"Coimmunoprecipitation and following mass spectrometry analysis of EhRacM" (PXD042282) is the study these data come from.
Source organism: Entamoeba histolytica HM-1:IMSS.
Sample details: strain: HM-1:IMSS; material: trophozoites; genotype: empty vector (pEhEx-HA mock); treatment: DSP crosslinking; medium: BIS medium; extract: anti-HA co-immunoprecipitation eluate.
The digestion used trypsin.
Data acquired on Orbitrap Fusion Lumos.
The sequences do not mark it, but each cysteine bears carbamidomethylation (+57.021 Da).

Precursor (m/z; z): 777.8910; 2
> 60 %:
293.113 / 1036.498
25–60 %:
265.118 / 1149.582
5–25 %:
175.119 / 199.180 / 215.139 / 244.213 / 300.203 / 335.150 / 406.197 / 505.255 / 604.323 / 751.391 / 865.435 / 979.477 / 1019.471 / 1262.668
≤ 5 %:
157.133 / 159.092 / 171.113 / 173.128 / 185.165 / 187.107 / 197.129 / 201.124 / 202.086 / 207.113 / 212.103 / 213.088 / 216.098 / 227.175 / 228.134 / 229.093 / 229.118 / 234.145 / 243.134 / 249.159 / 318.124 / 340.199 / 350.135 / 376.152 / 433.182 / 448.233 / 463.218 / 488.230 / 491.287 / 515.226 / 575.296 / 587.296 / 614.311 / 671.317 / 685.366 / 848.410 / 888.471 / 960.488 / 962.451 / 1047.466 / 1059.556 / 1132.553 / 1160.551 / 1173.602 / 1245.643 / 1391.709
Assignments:
internal-IG: 171.113
y1: 175.119
internal-II-CO: 199.180
internal-EI-CO: 215.139
internal-II: 227.175
internal-NN: 229.093
internal-EI: 243.134
a2: 265.118
b2: 293.113
y2-NH3: 318.124
y2: 335.150
b3: 406.197
internal-GNNF: 433.182
y3: 448.233
y4-NH3: 488.230
y4: 505.255
y10 2+: 575.296
y5-NH3: 587.296
y5: 604.323
y6: 751.391
y7-NH3: 848.410
y7: 865.435
y8-NH3: 962.451
y8: 979.477
y9-NH3: 1019.471
y9: 1036.498
y10-NH3: 1132.553
y10: 1149.582
y11-NH3: 1245.643
y11: 1262.668
y12: 1391.709
Top candidate: YEIIGNNFVGLCR
Estimated probability: 99%
PTMs: only the fixed ones
Molecular formula: C69H107N19O20S
Calculated mass: 1553.7660 Da
Intensity explained: 85%
Cleavages seen: 12 of 12
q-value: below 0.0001
Protein: phosphatidylinositol 3-kinase (EHI_095130, C4M4S6)
Organism: Entamoeba histolytica
Probably co-isolated: VGIINVFQPQSTPR/2 at m/z 778.43, with y6 685.366, y8 960.488, y9 1059.556, y10 1173.602